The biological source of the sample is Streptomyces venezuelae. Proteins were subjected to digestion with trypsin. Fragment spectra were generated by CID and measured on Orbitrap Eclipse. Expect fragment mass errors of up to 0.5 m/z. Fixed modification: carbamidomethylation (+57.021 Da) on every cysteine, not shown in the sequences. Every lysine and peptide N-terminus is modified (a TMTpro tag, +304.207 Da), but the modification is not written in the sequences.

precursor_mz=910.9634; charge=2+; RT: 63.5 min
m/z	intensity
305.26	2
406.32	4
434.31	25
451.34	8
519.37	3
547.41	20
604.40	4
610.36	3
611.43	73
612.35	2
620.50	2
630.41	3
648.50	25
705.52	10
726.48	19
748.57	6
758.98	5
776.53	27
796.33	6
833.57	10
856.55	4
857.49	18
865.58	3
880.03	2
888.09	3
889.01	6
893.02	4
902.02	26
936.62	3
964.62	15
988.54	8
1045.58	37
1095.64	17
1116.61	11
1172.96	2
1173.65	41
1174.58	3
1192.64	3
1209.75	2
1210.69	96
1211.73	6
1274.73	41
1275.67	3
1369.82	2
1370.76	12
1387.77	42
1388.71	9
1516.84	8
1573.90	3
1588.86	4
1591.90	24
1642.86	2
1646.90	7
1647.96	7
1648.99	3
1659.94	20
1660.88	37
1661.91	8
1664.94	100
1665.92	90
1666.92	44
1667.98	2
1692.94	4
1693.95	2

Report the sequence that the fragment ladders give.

The precursor sits at m/z 910.9634 with charge 2+, so the neutral mass is 1819.912 Da.

Starting from water plus a proton (19.018), the y series reads from the C-terminus:
y1 451.34: +432.32 = K(+304.21)
y2 611.43: +160.09 = C(+57.02)
y3 726.48: +115.05 = D
y4 857.49: +131.01 = M
y5 988.54: +131.05 = M
y6 1045.58: +57.04 = G
y7 1116.61: +71.03 = A
y8 1173.65: +57.04 = G
y9 1274.73: +101.08 = T
y10 1387.77: +113.04 = L/I
Between the last y ion and the whole peptide (MH+): 433.15 = E with the terminal +304.21

b ions read from the N-terminal end; the starting point is a proton (1.007):
b1 434.31: +433.30 = E with the terminal +304.21
b2 547.41: +113.10 = L/I
b3 648.50: +101.09 = T
b4 705.52: +57.02 = G
b5 776.53: +71.01 = A
b6 833.57: +57.04 = G
b7 964.62: +131.05 = M
b8 1095.64: +131.02 = M
b9 1210.69: +115.05 = D
End of the b ladder to MH+ - H2O: 592.22 = a gap that fits C(+57.02) + K(+304.21) (order open)

Match: ELTGAGMMDCK, calculated mass 1819.913 Da. The ladders do not distinguish L from I.

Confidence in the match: 0.99
Marked peaks: 451.34 -> y1 | 611.43 -> y2 | 726.48 -> y3 | 857.49 -> y4 | 988.54 -> y5 | 1045.58 -> y6 | 1116.61 -> y7 | 1173.65 -> y8 | 1274.73 -> y9 | 1387.77 -> y10 | 434.31 -> b1 | 547.41 -> b2 | 648.50 -> b3 | 705.52 -> b4 | 776.53 -> b5 | 833.57 -> b6 | 964.62 -> b7 | 1095.64 -> b8 | 1210.69 -> b9 | 1369.82 -> y10-18 | 630.41 -> b3-18 | 1192.64 -> b9-18 | 406.32 -> a1 | 519.37 -> a2 | 620.50 -> a3 | 748.57 -> a5 | 936.62 -> a7 | 1370.76 -> b10 or y10-17 | 902.02 -> p-18^2+ | 612.35 -> y2 13C | 1174.58 -> y8 13C | 1211.73 -> b9 13C | 1275.67 -> y9 13C | 1388.71 -> y10 13C